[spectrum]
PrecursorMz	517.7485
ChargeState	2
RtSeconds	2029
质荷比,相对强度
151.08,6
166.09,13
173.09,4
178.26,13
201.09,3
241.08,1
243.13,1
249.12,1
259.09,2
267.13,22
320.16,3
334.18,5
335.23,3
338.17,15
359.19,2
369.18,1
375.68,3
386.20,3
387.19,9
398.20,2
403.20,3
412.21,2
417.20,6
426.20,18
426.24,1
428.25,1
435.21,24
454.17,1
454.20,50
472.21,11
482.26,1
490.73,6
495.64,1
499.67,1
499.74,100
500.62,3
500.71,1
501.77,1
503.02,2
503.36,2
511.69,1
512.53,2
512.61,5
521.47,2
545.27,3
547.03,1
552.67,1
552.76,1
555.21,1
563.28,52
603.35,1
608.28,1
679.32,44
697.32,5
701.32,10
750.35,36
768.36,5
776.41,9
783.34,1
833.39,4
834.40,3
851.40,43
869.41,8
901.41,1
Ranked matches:
1. EEGRPGAATF (confidence 99%)
PTMs: none
Precursor error: -0.4 ppm
Matched intensity: 63%
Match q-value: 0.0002
Protein: Transcription factor E3 (TFE3, P19532)
Protein positions: 468-477
Interpreted peaks: y1 = 166.09, int. AT = 173.09, b2-H2O = 241.08, y2-H2O = 249.12, b2 = 259.09, y2 = 267.13, y3-H2O = 320.16, y3 = 338.17, b8-H2O++ = 375.68, int. PGAAT = 398.20, b9-H2O++ = 426.20, b9++ = 435.21, b4-H2O = 454.20, b4 = 472.21, y6-H2O = 545.27, y6 = 563.28, b6-H2O = 608.28, b7-H2O = 679.32, b7 = 697.32, b8-H2O = 750.35, b8 = 768.36, y8 = 776.41, b9-H2O = 851.40, b9 = 869.41

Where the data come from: Sample: Homo sapiens. Experimental condition: material: brain tumor tissue; clinical group: medulloblastoma; extract: HLA class I immunoprecipitation (W6/32). Enzyme field: none; sample not digested. Instrument and fragmentation method: Orbitrap Fusion Lumos, CID.